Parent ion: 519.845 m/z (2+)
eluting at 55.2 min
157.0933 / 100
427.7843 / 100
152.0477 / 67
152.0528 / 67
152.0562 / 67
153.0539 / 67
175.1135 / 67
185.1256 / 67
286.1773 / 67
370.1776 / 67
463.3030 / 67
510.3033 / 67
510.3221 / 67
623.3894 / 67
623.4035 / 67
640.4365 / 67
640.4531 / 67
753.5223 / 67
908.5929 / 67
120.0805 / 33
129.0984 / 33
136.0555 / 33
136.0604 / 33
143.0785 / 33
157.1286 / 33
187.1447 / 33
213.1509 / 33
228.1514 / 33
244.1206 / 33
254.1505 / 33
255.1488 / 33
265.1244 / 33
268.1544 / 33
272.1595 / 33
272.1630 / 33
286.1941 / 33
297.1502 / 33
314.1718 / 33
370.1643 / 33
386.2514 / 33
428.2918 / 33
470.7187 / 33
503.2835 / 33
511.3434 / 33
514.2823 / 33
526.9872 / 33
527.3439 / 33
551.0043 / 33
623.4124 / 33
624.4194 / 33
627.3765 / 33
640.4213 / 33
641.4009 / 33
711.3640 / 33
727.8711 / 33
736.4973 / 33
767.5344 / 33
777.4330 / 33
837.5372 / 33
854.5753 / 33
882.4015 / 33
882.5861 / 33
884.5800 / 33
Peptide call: LATLLVRPR
Assignment confidence: near certain, 99%
Modifications: none; Taxon: Chlamydomonas reinhardtii; Residues the ladder does not order: V6-R9
Peak identities:
* 527.34 = y4
* 427.78 = y7 2+
* 463.30 = y8 2+
* 286.18 = b3
* 255.15 = y2-NH3
* 510.32 = y4-NH3
* 623.40 = y5-NH3
* 837.54 = y7-NH3

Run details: Sample source (organism): Chlamydomonas reinhardtii. The peptides result from digestion with trypsin. Acquisition was done on TripleTOF 5600.